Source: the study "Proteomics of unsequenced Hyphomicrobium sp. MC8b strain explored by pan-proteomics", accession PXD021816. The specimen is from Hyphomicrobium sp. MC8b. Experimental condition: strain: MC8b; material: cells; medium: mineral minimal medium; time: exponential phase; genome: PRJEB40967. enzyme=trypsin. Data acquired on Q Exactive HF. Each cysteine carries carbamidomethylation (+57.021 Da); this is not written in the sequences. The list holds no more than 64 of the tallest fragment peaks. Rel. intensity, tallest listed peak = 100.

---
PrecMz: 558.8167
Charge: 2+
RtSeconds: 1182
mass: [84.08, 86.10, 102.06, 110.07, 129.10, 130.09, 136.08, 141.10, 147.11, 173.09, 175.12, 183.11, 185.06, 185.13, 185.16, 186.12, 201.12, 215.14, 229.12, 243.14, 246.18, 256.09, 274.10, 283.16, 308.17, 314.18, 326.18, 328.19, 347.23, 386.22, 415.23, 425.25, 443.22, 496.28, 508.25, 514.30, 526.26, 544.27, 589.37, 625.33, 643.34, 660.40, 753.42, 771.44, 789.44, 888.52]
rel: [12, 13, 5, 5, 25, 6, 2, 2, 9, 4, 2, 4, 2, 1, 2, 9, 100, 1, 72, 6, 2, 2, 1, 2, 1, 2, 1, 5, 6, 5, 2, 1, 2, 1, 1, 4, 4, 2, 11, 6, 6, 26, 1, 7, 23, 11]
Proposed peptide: DLVEAGGKTVK
Certainty: firm, 99%
Could also be: nothing close
Mass error: +0.2 ppm
Explained intensity: 85%
Cleavages seen: 7 of 10
Measured neutral mass: 1115.619 Da
Identified fragments: 147.11 y1; 246.18 y2; 347.23 y3; 589.37 y6; 660.40 y7; 789.44 y8; 888.52 y9; 229.12 b2; 328.19 b3; 129.10 y1-H2O; 130.09 y1-NH3; 771.44 y8-H2O; 386.22 y8-H2O 2+; 201.12 a2; 186.12 int. GK; 243.14 int. GGK; 314.18 int. AGGK; 84.08 imm K-NH3; 86.10 imm L/I; 102.06 imm E